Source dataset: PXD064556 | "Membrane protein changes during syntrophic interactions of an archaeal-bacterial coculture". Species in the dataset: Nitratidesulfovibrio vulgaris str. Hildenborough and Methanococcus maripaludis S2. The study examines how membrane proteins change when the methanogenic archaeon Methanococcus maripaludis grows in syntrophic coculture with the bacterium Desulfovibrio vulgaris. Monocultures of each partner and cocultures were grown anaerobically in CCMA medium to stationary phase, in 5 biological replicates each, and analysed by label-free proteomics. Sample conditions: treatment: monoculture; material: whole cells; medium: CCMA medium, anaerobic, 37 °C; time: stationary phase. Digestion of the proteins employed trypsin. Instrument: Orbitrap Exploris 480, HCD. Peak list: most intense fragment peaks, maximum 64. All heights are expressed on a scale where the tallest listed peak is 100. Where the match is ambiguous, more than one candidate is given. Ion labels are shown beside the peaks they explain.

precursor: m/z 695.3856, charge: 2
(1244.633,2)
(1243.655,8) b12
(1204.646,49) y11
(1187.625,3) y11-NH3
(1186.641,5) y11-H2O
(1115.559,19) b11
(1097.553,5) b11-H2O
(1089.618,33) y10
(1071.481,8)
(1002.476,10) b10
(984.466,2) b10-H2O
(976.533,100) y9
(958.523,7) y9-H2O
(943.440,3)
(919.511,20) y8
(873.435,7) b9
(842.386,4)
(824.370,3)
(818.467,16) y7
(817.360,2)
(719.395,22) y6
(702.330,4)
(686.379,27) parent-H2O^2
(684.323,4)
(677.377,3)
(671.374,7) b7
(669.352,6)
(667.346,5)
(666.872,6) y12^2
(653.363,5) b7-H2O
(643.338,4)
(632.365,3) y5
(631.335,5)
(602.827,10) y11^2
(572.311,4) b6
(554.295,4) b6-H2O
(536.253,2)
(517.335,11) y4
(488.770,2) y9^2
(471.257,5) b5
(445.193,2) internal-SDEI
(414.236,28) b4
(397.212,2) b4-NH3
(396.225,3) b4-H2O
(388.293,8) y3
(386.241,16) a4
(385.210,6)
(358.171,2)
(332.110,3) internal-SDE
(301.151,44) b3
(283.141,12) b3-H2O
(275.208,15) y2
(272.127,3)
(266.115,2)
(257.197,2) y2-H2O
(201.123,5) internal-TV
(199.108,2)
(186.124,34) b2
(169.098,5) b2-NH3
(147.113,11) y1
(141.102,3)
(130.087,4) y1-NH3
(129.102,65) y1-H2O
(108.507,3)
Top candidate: GKDIGTVSDEIKK [0.99]
PTMs: none; Chemical formula: C59H104N16O22; Explained intensity: 90%; Cleavages seen: 12 of 12; Protein: UPF0210 protein MMP1427 (MMP1427, Q6LXC5); Neutral mass: 1388.757 Da; Residues the ladder does not order: none